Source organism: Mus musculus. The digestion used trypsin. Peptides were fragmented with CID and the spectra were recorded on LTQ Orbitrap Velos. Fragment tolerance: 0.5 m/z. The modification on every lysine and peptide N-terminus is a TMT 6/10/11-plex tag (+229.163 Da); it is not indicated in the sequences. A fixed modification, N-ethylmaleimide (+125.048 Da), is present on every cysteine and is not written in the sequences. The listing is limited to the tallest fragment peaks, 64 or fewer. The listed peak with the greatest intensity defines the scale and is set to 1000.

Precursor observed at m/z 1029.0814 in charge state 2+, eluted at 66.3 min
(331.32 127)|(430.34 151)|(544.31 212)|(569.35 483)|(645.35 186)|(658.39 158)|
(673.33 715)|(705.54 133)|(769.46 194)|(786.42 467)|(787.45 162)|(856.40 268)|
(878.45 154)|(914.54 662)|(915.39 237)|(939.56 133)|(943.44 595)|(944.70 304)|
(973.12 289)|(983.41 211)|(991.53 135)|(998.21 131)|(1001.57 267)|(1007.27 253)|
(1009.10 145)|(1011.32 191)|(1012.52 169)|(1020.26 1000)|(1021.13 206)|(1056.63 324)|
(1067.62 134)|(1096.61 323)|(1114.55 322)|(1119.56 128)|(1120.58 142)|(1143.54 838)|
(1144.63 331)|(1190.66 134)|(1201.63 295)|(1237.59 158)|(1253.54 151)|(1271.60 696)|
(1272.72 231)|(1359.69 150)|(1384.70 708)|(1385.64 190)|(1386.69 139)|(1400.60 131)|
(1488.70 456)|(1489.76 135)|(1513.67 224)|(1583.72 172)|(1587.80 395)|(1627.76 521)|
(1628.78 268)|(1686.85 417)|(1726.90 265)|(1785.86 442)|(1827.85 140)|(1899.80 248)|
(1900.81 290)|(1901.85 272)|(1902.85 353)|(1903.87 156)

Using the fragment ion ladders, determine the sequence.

The precursor's neutral mass is 2056.148 Da, given m/z 1029.0814 and charge 2+.

Starting from water plus a proton (19.018), the y series reads from the C-terminus:
y ion 569.35: +550.33 = an unresolved gap
y ion 856.40: +287.05 = maybe M + R, or T + W; order not shown
y ion 943.44: +87.04 = S
y ion 1056.63: +113.19 = L/I
y ion 1143.54: +86.91 = S
y ion 1271.60: +128.06 = Q
y ion 1384.70: +113.10 = L/I
y ion 1513.67: +128.97 = E
y ion 1627.76: +114.09 = N
y ion 1726.90: +99.14 = V
Between the last y ion and the whole peptide (MH+): 330.26 = T with the terminal +229.16

Reading the b ions from the N-terminus, with a proton (1.007) as the start:
b1 331.32: +330.31 = T with the terminal +229.16
b2 430.34: +99.02 = V
b3 544.31: +113.97 = N
b4 673.33: +129.02 = E
b5 786.42: +113.09 = L/I
b6 914.54: +128.12 = Q
b7 1001.57: +87.03 = S
b8 1114.55: +112.98 = L/I
b9 1201.63: +87.08 = S
b11 1359.69: +158.06 = maybe A + S, or G + T; order not shown
b12 1488.70: +129.01 = E
b13 1587.80: +99.10 = V
b14 1686.85: +99.05 = V
b15 1785.86: +99.01 = V
Gap from the last b ion to MH+ - H2O: 253.28 = maybe P + R; order not shown

Result: TVNELQSLS[gap 158.06]EVVV[gap 253.28], incomplete where a mass is shown. Mass does not tell L from I, so L stands for either.

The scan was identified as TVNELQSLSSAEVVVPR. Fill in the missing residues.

158.06 = SA (calculated 158.069)
253.28 = PR (calculated 253.154)
The whole peptide comes to 2056.137 Da, against 2056.148 measured.

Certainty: 0.99
Ions assigned: parent-H2O 2+ = 1020.26; y11 = 1143.54; b4 = 673.33; y13 = 1384.70; y12 = 1271.60; b6 = 914.54; y9 = 943.44; y15 = 1627.76; y5 = 569.35; b5 = 786.42; b12 = 1488.70; b15 = 1785.86; b14 = 1686.85; b13 = 1587.80; y11 isotope = 1144.63; y10 = 1056.63; b8-H2O = 1096.61; b8 = 1114.55; b9 = 1201.63; y15 isotope = 1628.78; y8 = 856.40; b7 = 1001.57; y16 = 1726.90; b6 isotope = 915.39; y12 isotope = 1272.72; y14 = 1513.67; b3 = 544.31; b7-H2O = 983.41; y7 or b5-NH3 = 769.46; y13 isotope = 1385.64; a4 = 645.35; b5 isotope = 787.45; y12-H2O = 1253.54; b2 = 430.34; b11 = 1359.69; b12 isotope = 1489.76; b1 = 331.32